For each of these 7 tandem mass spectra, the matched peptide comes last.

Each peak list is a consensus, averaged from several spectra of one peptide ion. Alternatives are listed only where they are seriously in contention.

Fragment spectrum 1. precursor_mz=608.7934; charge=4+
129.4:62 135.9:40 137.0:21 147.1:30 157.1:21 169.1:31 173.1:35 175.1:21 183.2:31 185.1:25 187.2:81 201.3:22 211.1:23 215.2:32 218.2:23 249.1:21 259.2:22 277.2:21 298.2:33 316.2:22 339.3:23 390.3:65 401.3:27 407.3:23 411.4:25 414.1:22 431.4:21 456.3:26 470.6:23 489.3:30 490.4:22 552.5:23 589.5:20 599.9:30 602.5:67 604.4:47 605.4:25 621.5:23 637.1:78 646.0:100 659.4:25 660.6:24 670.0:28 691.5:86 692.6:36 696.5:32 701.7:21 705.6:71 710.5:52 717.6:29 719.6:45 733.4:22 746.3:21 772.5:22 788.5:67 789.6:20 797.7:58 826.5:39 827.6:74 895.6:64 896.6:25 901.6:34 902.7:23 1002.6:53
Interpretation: APIQ(+0.98)AHFGEHDSFVGFSDVTAAK
Assignment confidence: 99%
Modifications: deamidation on Q4 | Theoretical neutral mass: 2431.1444 Da | Explained intensity: 20% | Residues the ladder does not order: A1-P2, I3-Q4, A5-V14, G15-F16, T20-A21
Peak assignments: y1 147.1 | b2 169.1 | y2 218.2 | y4 390.3 | b4 411.4 | y5 489.3 | y6 604.4 | y7 691.5 | y7 isotope 692.6 | y9 895.6 | y9 isotope 896.6

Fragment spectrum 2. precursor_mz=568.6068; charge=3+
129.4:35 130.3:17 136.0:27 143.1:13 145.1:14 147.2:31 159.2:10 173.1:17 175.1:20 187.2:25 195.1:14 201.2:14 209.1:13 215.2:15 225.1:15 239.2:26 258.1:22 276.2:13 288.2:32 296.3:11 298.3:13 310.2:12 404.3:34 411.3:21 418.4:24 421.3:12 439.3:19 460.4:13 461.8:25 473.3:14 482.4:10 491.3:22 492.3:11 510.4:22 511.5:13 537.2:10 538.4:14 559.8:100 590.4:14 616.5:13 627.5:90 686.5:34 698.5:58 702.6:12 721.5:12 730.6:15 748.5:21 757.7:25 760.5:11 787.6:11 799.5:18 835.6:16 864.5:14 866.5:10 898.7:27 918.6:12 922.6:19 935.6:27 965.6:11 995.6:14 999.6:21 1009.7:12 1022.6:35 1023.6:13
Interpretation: ATQTAHVEFEVSPC(+57.02)K
Assignment confidence: 99%
Modifications: carbamidomethylation on C14 | Theoretical neutral mass: 1702.7985 Da | Explained intensity: 15% | Residues the ladder does not order: A1-T2, T4-A5, H6-V7, F9-E10, P13-C14
Peak assignments: a2 145.1 | y1 147.2 | b2 173.1 | y3 404.3 | b5 473.3 | y4 491.3 | y5 590.4 | y10++ 616.5 | y12++ 702.6 | y7 866.5 | y8 995.6

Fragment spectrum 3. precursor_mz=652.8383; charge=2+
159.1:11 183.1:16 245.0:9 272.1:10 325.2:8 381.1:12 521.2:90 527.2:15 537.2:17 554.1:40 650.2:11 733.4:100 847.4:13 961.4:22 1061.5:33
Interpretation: ENTNLLVSTADK
Assignment confidence: 90%
Modifications: none | Theoretical neutral mass: 1303.6620 Da | Explained intensity: 67% | Residues the ladder does not order: E1-N2, T3-L5, L6-V7, S8-K12
Peak assignments: y2-NH3 245.0 | y5 521.2 | b5-H2O 554.1 | y7 733.4 | y10 1061.5

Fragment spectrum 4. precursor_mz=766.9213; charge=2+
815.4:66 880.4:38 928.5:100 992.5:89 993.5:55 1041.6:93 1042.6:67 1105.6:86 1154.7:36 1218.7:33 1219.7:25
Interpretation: DAQILIM(+15.99)TTEILR
Assignment confidence: 90%
Modifications: oxidation on M7 | Theoretical neutral mass: 1531.8280 Da | Explained intensity: 42% | Residues the ladder does not order: D1-Q3, I6-R13
Peak assignments: y8 992.5 | y8 isotope 993.5 | y9 1105.6 | y10 1218.7 | y10 isotope 1219.7

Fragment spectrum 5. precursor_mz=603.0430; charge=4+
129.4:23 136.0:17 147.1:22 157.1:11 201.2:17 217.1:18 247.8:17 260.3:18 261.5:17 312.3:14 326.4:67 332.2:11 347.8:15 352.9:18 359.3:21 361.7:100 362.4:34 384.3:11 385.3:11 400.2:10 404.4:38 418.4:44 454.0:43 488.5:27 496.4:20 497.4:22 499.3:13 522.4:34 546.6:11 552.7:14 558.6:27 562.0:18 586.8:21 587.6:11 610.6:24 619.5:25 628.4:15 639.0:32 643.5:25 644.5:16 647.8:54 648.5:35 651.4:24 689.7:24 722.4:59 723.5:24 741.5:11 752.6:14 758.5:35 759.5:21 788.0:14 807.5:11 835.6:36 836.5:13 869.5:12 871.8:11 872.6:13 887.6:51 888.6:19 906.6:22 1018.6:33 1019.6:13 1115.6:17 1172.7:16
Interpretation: ERVHEAIASEDGPMEDFHVLK
Assignment confidence: 98%
Modifications: none | Theoretical neutral mass: 2408.1431 Da | Explained intensity: 68% | Residues the ladder does not order: E1-H4
Peak assignments: y1 147.1 | y2 260.3 | b5++ 326.4 | y3 359.3 | b6++ 361.7 | b7++ 418.4 | b8++ 454.0 | y4 496.4 | b9++ 497.4 | b4 522.4 | y9++ 558.6 | b10++ 562.0 | y10++ 586.8 | b11-H2O++ 610.6 | b11++ 619.5 | b17+++ or b12-H2O++ 639.0 | y5 643.5 | b12++ 647.8 | b5 651.4 | b6 722.4 | b6 isotope 723.5 | y6-NH3 741.5 | y13++ 752.6 | y6 758.5 | y6 isotope 759.5 | y14++ 788.0 | a7 807.5 | b7 835.6 | b7 isotope 836.5 | y7-H2O 869.5 | y7 887.6 | b8 906.6 | y8 1018.6 | y8 isotope 1019.6 | y9 1115.6 | y10 1172.7

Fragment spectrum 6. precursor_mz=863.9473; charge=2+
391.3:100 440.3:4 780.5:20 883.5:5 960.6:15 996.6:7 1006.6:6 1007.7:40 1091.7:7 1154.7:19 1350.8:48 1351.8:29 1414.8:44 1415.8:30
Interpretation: ALQPYM(+15.99)GGIEFLPFK
Assignment confidence: 90%
Modifications: oxidation on M6 | Theoretical neutral mass: 1725.8800 Da | Explained intensity: 68% | Residues the ladder does not order: A1-Q3, P4-Y5, G7-I9, E10-L12, P13-K15
Peak assignments: y3 391.3 | y6 780.5 | y9 1007.7 | y10 1154.7 | y12 1414.8 | y12 isotope 1415.8

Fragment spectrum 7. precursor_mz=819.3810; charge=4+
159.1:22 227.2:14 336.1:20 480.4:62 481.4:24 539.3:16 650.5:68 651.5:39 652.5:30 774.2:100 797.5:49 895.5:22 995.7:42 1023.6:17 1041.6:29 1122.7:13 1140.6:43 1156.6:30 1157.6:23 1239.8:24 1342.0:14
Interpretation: ESHANITEIHEGLDLTGGDEDEDFGIFSVK
Assignment confidence: 90%
Modifications: none | Theoretical neutral mass: 3273.4950 Da | Explained intensity: 83% | Residues the ladder does not order: E1-N5, I6-I9, H10-D14, L15-D19, E22-D23, F27-K30
Peak assignments: b3-H2O 336.1 | y4 480.4 | y4 isotope 481.4 | b5 539.3 | y6 650.5 | b14++ 774.2 | y7 797.5 | y8-NH3 895.5 | b19++ 995.7 | y9-H2O 1023.6 | y9 1041.6 | y21++ 1140.6 | y10 1156.6 | y10 isotope 1157.6 | b23++ 1239.8 | b25++ 1342.0

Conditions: The sample is from Zea mays. How were the ions fragmented? By HCD. Fragment tolerance: 0.5 m/z.